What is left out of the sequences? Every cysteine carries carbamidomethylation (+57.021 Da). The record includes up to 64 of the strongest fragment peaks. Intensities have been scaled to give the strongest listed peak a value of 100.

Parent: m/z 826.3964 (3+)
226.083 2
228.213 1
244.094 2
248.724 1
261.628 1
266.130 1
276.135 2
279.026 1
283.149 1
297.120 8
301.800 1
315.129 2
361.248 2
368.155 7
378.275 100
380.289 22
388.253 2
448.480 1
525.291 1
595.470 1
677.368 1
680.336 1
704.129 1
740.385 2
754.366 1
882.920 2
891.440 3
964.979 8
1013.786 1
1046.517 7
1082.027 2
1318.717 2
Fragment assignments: 388.253 y_3 | 680.336 y_12++ | 891.440 y_15++ | 964.979 y_16++ | 1046.517 y_17++ | 1082.027 y_18++ | 244.094 b_2 | 315.129 b_3 | 882.920 y_15-NH3++ | 226.083 b_2-H2O | 297.120 b_3-H2O | 368.155 b_4-H2O
Proposed peptides:
#1 ENAAYFQFFSDVREAEGQLQK: 90%
Modifications: none | Elemental formula: C111H161N29O36 | Error: +0.6 ppm | Species: Homo sapiens

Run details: Species sampled: Homo sapiens. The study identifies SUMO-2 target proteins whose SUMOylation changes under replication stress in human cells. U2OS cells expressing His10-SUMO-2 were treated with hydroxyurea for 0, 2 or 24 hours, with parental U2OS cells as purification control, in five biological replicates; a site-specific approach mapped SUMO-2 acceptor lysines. Sample details: strain: U2OS; extract: His10-SUMO-2 conjugate purification (denaturing). For digestion, trypsin was used. The fragmentation method was HCD.